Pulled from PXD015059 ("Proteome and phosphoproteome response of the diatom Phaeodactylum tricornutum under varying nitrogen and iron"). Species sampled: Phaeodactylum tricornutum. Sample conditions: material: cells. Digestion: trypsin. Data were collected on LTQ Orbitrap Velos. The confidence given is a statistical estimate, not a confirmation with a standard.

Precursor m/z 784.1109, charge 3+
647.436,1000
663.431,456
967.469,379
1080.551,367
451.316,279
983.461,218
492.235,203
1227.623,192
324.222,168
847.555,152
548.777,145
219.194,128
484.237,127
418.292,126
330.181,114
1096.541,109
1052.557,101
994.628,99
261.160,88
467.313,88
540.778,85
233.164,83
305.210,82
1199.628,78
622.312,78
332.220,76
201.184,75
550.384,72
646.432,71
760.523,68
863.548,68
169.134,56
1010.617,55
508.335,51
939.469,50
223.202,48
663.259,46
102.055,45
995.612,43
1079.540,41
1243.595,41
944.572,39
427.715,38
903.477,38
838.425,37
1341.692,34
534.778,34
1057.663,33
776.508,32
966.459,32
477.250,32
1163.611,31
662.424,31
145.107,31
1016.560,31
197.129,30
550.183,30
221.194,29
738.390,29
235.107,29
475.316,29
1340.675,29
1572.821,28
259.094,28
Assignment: (itraq8)-IGSM(diox)EEIFLFSLPVK(itraq8) - highly likely, 90%
PTMs: an iTRAQ 8-plex tag on the N-terminus, dioxidation on M4 and an iTRAQ 8-plex tag on K15
Bond coverage: 10 of 14
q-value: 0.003
Fragment matches:
- immonium E, 102.055
- whole tag, 305.210
- y3²⁺, 324.222
- b1, 418.292
- y1, 451.316
- b2, 475.316
- y2, 550.384
- y3, 647.436
- y4, 760.523
- y5, 847.555
- b6, 983.461
- y6, 994.628
- b7, 1096.541